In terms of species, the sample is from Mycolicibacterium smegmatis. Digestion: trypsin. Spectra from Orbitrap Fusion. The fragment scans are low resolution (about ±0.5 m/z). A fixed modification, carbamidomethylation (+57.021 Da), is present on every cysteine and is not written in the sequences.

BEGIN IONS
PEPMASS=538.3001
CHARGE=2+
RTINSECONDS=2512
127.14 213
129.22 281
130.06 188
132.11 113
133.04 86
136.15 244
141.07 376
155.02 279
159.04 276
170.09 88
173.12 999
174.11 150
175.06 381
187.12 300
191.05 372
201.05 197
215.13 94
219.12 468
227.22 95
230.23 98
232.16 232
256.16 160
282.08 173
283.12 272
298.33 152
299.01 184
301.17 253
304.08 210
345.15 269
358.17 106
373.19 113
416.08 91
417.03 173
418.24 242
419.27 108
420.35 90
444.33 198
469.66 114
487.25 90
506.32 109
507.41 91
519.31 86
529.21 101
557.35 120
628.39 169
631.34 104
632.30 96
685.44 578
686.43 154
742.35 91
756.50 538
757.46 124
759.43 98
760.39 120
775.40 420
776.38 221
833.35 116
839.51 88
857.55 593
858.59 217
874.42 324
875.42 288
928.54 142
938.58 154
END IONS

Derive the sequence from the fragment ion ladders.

Taking the precursor at m/z 538.3001 with its charge of 2+, we get a neutral mass of 1074.586 Da.

y series (read from the C-terminus; start 19.018, water plus a proton):
y1 175.06: +156.04 = R
y3 345.15: +170.09 = a gap that fits A + V, or G + L/I (order open)
y4 444.33: +99.18 = V
y5 557.35: +113.02 = L/I
y6 628.39: +71.04 = A
y7 685.44: +57.05 = G
y8 756.50: +71.06 = A
y9 857.55: +101.05 = T
y10 928.54: +70.99 = A
What is left from the last y ion to MH+: 147.05 = a gap consistent with F, or M(+15.99)

In the b series, reading runs from the N-terminus and begins at a proton (1.007):
b2 219.12: +218.11 = a gap that fits A + F, or A + M(+15.99), or M + S (order open)
b ion 519.31: +300.19 = a gap that fits H + Y, or N + W (order open)

Sequence with mass gaps: [147.05 Da]ATAGALV[170.09 Da]R. I and L are not distinguished.

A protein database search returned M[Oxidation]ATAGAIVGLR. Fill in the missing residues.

M[Oxidation] weighs 147.035, for the gap of 147.05.
GL weighs 170.106, for the gap of 170.09.
The whole peptide comes to 1074.586 Da, against 1074.586 measured.

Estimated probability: 99%
Annotation: y1 at 175.06, y3 at 345.15, y4 at 444.33, y5 at 557.35, y6 at 628.39, y7 at 685.44, y8 at 756.50, y9 at 857.55, y10 at 928.54, b2 at 219.12, b6 at 519.31, y9-H2O at 839.51, b2-H2O at 201.05, b4-H2O at 373.19, a2 at 191.05, precursor-H2O++ at 529.21, y7 isotope at 686.43, y8 isotope at 757.46, y9 isotope at 858.59